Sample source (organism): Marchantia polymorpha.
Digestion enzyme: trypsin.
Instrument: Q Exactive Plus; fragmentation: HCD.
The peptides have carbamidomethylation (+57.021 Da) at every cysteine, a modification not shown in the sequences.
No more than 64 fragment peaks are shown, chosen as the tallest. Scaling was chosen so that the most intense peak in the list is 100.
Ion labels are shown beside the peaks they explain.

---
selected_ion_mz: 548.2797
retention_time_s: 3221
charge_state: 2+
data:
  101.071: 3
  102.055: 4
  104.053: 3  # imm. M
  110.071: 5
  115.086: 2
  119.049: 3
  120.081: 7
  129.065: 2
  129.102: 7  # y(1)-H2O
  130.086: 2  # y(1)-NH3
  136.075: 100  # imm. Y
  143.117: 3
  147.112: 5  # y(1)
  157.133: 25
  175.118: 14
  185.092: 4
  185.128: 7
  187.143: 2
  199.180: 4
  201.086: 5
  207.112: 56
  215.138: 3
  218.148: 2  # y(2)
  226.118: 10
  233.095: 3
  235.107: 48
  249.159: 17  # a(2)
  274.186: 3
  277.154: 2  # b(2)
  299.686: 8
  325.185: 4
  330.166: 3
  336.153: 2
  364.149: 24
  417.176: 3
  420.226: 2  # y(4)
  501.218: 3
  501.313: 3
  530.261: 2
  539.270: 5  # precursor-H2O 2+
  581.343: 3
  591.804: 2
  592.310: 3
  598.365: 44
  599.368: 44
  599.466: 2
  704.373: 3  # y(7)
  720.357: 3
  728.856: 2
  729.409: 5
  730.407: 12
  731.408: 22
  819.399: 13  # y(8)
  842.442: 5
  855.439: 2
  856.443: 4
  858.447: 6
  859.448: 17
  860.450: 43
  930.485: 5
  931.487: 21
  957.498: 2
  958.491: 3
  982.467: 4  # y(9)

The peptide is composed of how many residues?
10 residues.

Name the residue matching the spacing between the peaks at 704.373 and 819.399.
The two peaks differ by 115.026; this matches aspartate (D), residue mass 115.027.

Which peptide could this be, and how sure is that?
LYDGNLMAAK (confidence 0.99)
Probably co-isolated: YAEMPQVVR/2 at m/z 546.78, with y(1) 175.118, b(2) 235.107, y(2) 274.186, b(3) 364.149, y(4) 501.313, y(5) 598.365, y(6) 729.409, y(7) 858.447